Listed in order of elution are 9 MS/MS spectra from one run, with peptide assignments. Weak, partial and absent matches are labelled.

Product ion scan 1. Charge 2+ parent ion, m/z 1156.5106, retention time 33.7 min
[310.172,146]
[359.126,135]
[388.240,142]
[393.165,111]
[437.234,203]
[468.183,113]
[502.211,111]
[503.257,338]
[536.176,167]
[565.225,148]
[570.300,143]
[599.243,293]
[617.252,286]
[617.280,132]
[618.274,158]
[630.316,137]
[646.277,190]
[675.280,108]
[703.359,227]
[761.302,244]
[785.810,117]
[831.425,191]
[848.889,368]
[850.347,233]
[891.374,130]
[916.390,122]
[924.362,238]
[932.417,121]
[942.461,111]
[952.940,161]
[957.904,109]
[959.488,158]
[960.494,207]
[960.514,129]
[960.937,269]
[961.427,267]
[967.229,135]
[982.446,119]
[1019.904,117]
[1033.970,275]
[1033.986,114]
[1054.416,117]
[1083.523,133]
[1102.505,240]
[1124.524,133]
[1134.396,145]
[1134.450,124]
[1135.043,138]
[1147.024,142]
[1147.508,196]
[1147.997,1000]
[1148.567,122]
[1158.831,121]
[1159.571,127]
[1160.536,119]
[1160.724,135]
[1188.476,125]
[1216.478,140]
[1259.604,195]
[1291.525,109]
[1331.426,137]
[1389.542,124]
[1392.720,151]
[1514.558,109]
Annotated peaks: 831.425 -> y7, 959.488 -> y8 +Q, 1259.604 -> y10 +YH, 630.316 -> y10++, 1033.970 -> y17++, 393.165 -> b3 +MNF, 617.252 -> b5 +SH, 761.302 -> b7 +GS, 924.362 -> b8 +Y, 1216.478 -> b10 +EY, 1019.904 -> b17++, 942.461 -> y8-NH3, 599.243 -> b5-H2O, 1188.476 -> a10, 1147.508 -> p-H2O++, 1147.997 -> p-NH3++
Putative peptide: MNFSHGSYEYHQTS[Formyl]INNVR - toss-up; or MNFSHGSYEYHQT[Formyl]SINNVR - toss-up
Too few site-determining ions to place the modification firmly.

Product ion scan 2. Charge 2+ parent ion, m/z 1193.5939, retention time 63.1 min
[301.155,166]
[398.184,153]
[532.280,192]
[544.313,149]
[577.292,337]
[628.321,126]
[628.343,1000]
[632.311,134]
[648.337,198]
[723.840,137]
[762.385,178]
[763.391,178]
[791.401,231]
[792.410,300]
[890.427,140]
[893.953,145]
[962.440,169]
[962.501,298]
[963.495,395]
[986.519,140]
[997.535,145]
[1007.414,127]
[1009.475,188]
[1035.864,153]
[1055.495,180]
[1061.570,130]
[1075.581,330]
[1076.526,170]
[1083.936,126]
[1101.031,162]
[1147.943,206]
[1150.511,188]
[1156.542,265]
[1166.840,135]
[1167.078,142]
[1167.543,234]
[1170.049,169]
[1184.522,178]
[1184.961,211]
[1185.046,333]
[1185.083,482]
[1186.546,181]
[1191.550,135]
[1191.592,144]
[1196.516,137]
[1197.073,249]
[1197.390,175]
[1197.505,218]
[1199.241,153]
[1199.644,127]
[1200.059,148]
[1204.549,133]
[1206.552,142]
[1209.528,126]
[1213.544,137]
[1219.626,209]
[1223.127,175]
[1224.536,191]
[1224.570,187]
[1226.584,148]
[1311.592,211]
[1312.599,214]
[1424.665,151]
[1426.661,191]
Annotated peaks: 628.343 -> y6, 791.401 -> y7 +Y, 1009.475 -> y9 +SM, 1167.543 -> y11 +GT, 1224.570 -> y12 +G, 1311.592 -> y13 +S, 1424.665 -> y14 +L, 1101.031 -> y21++, 301.155 -> b2 +K[Carbamidomethyl]D, 577.292 -> b4 +LY, 648.337 -> b5 +A, 762.385 -> b6 +N, 962.501 -> b8 +TV, 1075.581 -> b9 +L, 1219.626 -> b11 +SG, 1150.511 -> y11-NH3, 1206.552 -> y12-H2O, 1185.083 -> p-NH3++, 1312.599 -> y13 isotope
Putative peptide: K[Carbamidomethyl]DLYANTVLSGGTSMYPGIADR - likely; or KD[Carbamidomethyl]LYANTVLSGGTSMYPGIADR - long shot
Too few site-determining ions to place the modification firmly.

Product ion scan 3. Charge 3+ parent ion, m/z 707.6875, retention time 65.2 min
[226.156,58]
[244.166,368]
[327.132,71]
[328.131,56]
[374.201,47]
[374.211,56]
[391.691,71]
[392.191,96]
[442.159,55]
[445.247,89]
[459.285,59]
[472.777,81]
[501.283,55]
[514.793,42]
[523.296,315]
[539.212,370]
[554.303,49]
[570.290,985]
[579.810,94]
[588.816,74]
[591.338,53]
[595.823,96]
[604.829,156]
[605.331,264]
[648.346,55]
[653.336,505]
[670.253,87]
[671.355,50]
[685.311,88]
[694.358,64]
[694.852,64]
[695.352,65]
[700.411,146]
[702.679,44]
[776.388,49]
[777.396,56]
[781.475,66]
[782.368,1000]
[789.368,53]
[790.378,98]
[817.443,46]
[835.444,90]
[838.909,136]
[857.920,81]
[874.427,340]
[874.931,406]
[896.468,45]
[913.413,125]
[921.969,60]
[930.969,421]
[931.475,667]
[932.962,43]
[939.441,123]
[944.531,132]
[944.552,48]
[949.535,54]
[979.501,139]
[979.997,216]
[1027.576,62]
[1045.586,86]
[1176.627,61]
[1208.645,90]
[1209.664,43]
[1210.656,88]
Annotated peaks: 244.166 -> y2 +PK, 570.290 -> y5 +PNN[Deamidated], 685.311 -> y6 +D, 782.368 -> y7 +P, 391.691 -> y7++, 913.413 -> y8 +M, 789.368 -> y13++, 838.909 -> y14++ +V, 874.427 -> y15++ +A, 930.969 -> y16++ +L, 979.501 -> y17++ +P, 653.336 -> y17+++, 374.211 -> b3 +YPL, 445.247 -> b4 +A, 700.411 -> b6 +VR, 944.531 -> b8 +PF, 472.777 -> b8++, 554.303 -> b9++ +Y, 1208.645 -> b10 +T, 604.829 -> b10++, 776.388 -> b13++ +MPD, 939.441 -> b16++ +PNN[Deamidated], 226.156 -> y2-H2O, 921.969 -> y16-H2O++, 595.823 -> b10-H2O++, 327.132 -> internal DPN, 442.159 -> internal DPNN[Deamidated], 539.212 -> internal PDPNN[Deamidated], 874.931 -> y15++ isotope, 931.475 -> y16++ isotope, 979.997 -> y17++ isotope
Putative peptide: YPLAVRPFYTMPDPNN[Deamidated]PK - likely; or YPLAVRPFYTMPDPN[Deamidated]NPK - long shot
Too few site-determining ions to place the modification firmly.

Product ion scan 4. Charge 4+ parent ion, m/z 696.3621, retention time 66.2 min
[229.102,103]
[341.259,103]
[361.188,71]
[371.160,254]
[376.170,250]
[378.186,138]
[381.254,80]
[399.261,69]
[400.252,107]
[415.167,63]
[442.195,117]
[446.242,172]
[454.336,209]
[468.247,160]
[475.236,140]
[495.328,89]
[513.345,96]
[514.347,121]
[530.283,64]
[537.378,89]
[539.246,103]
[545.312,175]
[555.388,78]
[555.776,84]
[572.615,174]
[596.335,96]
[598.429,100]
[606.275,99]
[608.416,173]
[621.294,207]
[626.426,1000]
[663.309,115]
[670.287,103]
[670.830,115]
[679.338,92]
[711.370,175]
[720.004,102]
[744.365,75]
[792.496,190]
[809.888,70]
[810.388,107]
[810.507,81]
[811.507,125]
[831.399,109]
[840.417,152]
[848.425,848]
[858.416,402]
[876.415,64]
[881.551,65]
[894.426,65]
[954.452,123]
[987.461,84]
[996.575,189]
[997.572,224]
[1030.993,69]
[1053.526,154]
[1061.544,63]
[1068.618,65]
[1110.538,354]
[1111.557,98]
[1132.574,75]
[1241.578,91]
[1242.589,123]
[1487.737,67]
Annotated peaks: 468.247 -> y4, 596.335 -> y5 +K, 711.370 -> y6 +D, 840.417 -> y7 +E, 954.452 -> y8 +N, 1053.526 -> y9 +V, 1110.538 -> y10 +G, 555.776 -> y10++, 1241.578 -> y11 +M, 621.294 -> y11++, 670.830 -> y12++ +V, 1487.737 -> y13 +F, 744.365 -> y13++, 809.888 -> y14++ +M, 858.416 -> y15++ +P, 572.615 -> y15+++, 341.259 -> b3 +K[Methyl]VV, 454.336 -> b4 +I, 555.388 -> b5 +T, 626.426 -> b6 +A, 810.507 -> b8 +PS, 881.551 -> b9 +A, 996.575 -> b10 +D, 537.378 -> b5-H2O, 608.416 -> b6-H2O, 792.496 -> b8-H2O, 598.429 -> a6, 229.102 -> internal PM, 371.160 -> internal PSAD, 376.170 -> internal PMF, 378.186 -> internal MFV, 415.167 -> internal DAPM, 442.195 -> internal PSADA, 475.236 -> internal PMFV, 539.246 -> internal PSADAP, 810.388 -> y14++ isotope, 997.572 -> b10 isotope, 1242.589 -> y11 isotope
Putative peptide: K[Methyl]VVITAPSADAPMFVMGVNEDKYTGK - very likely

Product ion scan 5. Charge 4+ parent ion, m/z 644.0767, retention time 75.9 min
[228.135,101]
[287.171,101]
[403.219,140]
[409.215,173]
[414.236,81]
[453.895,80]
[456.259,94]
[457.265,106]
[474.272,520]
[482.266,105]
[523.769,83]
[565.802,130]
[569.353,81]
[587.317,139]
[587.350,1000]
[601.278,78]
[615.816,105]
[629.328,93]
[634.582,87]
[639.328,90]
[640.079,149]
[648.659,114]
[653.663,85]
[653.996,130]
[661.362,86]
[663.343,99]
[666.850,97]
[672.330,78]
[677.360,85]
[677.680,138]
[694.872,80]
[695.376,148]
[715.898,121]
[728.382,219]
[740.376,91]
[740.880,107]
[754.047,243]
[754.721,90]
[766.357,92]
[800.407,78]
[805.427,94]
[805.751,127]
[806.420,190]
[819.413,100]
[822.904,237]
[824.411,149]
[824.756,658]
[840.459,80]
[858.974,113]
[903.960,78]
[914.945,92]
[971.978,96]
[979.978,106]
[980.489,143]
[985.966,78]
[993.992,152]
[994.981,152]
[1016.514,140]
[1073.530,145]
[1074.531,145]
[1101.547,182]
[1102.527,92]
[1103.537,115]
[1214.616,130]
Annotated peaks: 474.272 -> y4, 587.350 -> y5 +L, 840.459 -> y8 +N[Ammonia-loss]GV, 1101.547 -> y10 +TC[Carbamidomethyl], 1214.616 -> y11 +L, 740.376 -> y13++ +HQ, 980.489 -> y17++, 653.996 -> y17+++, 677.680 -> y18+++ +A, 1073.530 -> y19++ +D, 805.751 -> y22+++ +GVL, 824.756 -> y23+++ +G, 482.266 -> b10++, 453.895 -> b13+++ +MHQ, 993.992 -> b19++, 800.407 -> b23+++, 456.259 -> y4-H2O, 971.978 -> y17-NH3++, 728.382 -> b14-NH3++, 740.880 -> y13++ isotope
Putative peptide: TGGVLDAHLVMHQLTC[Carbamidomethyl]N[Ammonia-loss]GVLEGIR - likely

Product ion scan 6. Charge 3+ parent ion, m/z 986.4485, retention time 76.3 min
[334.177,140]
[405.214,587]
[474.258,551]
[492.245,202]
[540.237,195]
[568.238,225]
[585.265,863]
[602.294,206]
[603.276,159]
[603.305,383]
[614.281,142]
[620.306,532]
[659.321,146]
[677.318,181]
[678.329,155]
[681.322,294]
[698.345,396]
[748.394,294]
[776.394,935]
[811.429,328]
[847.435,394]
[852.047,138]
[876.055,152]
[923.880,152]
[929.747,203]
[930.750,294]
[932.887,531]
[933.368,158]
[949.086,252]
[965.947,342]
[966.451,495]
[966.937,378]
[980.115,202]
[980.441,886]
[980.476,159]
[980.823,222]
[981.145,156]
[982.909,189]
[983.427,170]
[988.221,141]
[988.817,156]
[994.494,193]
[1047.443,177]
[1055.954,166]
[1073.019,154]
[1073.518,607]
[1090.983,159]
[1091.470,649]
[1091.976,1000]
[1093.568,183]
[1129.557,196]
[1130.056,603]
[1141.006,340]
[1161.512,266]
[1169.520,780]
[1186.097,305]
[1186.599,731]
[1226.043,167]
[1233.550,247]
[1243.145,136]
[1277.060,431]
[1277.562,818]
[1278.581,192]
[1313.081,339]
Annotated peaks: 474.258 -> y4, 603.305 -> y5 +E, 932.887 -> y16++, 1055.954 -> y18++ +FV, 1091.470 -> y19++ +A, 1141.006 -> y20++ +V, 1169.520 -> y21++ +G, 1233.550 -> y22++ +Q, 1277.060 -> y23++ +S, 929.747 -> y25+++ +YA, 334.177 -> b3 +IGY, 405.214 -> b4 +A, 492.245 -> b5 +S, 620.306 -> b6 +Q, 677.318 -> b7 +G, 776.394 -> b8 +V, 847.435 -> b9 +A, 994.494 -> b10 +F, 1093.568 -> b11 +V, 923.880 -> y16-H2O++, 1047.443 -> y18-NH3++, 602.294 -> b6-H2O, 603.276 -> b6-NH3, 659.321 -> b7-H2O, 748.394 -> a8, 980.441 -> p-H2O+++, 678.329 -> internal PISGWH, 1091.976 -> y19++ isotope, 1277.562 -> y23++ isotope
Putative peptide: IGYASQGVAFVPISGWHGDNM[Oxidation]IEPTEK plus a calcium ion in place of two protons (+37.947 Da), site not determined - long shot

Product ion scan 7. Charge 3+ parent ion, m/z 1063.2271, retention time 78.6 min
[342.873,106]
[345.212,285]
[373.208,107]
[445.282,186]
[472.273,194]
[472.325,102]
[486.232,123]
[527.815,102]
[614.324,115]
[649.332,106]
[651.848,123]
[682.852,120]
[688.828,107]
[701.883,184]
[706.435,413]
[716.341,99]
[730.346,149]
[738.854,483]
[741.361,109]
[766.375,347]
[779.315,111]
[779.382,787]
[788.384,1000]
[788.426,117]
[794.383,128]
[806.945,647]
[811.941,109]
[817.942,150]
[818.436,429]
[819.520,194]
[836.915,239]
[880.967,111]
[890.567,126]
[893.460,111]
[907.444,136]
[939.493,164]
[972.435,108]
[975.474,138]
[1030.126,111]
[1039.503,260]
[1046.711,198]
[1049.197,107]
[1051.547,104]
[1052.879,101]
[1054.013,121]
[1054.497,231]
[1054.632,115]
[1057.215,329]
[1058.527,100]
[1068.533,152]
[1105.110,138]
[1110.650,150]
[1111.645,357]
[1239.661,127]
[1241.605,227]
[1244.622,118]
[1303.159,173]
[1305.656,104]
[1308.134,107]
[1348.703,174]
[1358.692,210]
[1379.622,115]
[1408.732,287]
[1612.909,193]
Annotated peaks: 472.325 -> y4, 706.435 -> y6 +PH, 819.520 -> y7 +L, 890.567 -> y8 +A, 1110.650 -> y10 +GY, 1239.661 -> y11 +E, 701.883 -> y12++ +Y, 1612.909 -> y14 +PI, 806.945 -> y14++, 1244.622 -> y23++, 373.208 -> b4, 472.273 -> b5 +V, 738.854 -> b15++, 788.384 -> b16++ +V, 836.915 -> b17++ +P, 893.460 -> b18++ +I, 1039.503 -> b20++ +YE, 1241.605 -> b24++, 1358.692 -> b26++ +PH, 345.212 -> y6-NH3++, 779.382 -> b16-H2O++, 1057.215 -> p-H2O+++
Putative peptide: TTGIVLDSGDGVTHTVPIYEGYALPHAILR with a sodium ion in place of a proton (+21.982 Da) (unlocalised) - toss-up

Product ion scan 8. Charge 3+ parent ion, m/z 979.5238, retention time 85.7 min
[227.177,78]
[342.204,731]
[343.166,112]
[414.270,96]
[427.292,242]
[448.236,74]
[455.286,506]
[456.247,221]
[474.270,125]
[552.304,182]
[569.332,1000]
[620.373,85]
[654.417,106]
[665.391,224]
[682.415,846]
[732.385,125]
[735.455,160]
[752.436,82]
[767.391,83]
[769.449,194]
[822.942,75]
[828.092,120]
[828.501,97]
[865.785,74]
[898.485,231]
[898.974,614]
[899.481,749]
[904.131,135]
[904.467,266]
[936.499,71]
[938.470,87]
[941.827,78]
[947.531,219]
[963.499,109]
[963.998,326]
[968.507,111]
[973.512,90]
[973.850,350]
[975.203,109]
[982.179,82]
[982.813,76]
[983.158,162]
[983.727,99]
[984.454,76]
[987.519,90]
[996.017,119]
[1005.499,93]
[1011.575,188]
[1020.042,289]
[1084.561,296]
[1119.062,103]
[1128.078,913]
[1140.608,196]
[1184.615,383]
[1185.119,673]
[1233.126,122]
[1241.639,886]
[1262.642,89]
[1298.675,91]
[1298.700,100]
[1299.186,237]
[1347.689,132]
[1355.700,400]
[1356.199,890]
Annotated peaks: -
Putative peptide: not identified

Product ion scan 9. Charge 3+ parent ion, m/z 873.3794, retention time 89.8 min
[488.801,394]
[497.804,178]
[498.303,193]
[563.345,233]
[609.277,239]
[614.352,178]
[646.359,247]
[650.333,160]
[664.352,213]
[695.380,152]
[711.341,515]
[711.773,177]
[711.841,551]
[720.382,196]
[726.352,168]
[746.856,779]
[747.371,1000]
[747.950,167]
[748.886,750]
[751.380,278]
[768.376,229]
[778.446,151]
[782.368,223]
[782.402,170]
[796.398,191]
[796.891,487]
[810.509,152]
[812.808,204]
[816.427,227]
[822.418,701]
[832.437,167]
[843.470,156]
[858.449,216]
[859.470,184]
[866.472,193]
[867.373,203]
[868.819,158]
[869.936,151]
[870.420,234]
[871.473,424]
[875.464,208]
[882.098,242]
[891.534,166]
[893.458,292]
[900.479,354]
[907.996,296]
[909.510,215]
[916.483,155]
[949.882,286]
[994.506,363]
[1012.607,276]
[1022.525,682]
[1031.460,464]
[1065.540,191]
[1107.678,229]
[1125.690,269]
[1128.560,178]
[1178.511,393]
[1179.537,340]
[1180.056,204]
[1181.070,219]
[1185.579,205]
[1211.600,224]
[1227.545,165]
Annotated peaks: 664.352 -> y6, 751.380 -> y7 +S, 822.418 -> y8 +A, 893.458 -> y9 +A, 994.506 -> y10 +T, 1065.540 -> y11 +A, 949.882 -> y17++, 720.382 -> b6, 867.373 -> p-H2O+++
Putative peptide: LC[Carbamidomethyl]YVALDFEQEM[Oxidation]ATAASTSSLEK with a calcium ion in place of two protons (+37.947 Da) (unlocalised) - toss-up

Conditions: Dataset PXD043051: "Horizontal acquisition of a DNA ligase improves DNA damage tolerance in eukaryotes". The sample comes from Adineta vaga. The sample: material: whole animal soluble protein extract. enzyme=trypsin. Spectra were acquired on timsTOF Pro.